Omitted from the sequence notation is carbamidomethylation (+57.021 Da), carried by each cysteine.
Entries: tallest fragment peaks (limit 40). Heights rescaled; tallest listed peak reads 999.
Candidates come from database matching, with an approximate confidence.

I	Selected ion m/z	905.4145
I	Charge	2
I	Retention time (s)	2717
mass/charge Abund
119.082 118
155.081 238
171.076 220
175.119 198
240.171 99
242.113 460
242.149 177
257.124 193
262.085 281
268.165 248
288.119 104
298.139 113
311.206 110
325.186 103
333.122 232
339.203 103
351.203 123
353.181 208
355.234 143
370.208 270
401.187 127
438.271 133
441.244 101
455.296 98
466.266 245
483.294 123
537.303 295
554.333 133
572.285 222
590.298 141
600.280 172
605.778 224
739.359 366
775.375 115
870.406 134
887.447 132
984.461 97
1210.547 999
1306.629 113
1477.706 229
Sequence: TCAPGLPENGFASAFDR
Probability: 0.90
PTMs: only the fixed ones | Precursor error: -0.4 ppm | Share of listed intensity explained: 44%
Ions assigned: 175.119 (y1); 262.085 (b2); 268.165 (internal PGL); 333.122 (b3); 339.203 (internal APGL); 572.285 (a6); 600.280 (b6); 605.778 (y11^2); 739.359 (y14^2); 870.406 (y8); 984.461 (y9); 1210.547 (y11); 1477.706 (y14)

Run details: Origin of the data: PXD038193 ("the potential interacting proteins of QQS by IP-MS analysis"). Species: Arabidopsis thaliana. Experimental condition: material: anthers; time: flower stage 12-15; genotype: QQS overexpression (35S:QQS-GFP); extract: anti-GFP immunoprecipitation. Digested with trypsin. Peptides were fragmented with HCD and the spectra were recorded on LTQ.